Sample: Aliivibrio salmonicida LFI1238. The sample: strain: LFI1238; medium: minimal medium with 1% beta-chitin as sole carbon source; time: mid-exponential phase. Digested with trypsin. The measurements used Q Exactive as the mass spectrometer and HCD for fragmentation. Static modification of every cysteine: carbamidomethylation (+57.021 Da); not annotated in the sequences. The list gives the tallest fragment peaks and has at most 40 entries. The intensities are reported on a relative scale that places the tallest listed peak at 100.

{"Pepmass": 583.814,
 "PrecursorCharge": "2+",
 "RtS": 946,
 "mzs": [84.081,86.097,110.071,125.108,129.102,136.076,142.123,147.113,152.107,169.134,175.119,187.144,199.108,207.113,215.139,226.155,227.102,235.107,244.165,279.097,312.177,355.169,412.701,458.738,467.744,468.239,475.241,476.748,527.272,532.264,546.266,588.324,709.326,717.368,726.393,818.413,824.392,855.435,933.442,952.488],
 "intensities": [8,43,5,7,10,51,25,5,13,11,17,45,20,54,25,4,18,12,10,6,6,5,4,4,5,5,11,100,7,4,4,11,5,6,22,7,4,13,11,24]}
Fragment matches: 84.081 K-NH3 immonium, 86.097 L/I immonium, 129.102 y1-H2O, 136.076 Y immonium, 147.113 y1, 187.144 a2, 199.108 int(TP), 215.139 b2, 226.155 y2-H2O, 227.102 int(PE), 244.165 y2, 467.744 y7-H2O²⁺, 468.239 y7-NH3²⁺, 476.748 y7²⁺, 527.272 y8²⁺, 546.266 int(PEYR), 709.326 int(PEYRY), 726.393 y5, 855.435 y6, 952.488 y7
Call: LTPEYRYPK (prob. 0.99)
Mods: none
Explained intensity: 65%
Cleavages seen: 6 of 8
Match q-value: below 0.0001
Species: Aliivibrio salmonicida
Observed mass: 1165.613 Da
Order taken from the database: Y5-Y7
Probably mixed in: AYDTEIYHR [z=2] - 175.119 y1, 235.107 b2, 312.177 y2, 475.241 y3, 588.324 y4, 717.368 y5, 818.413 y6, 933.442 y7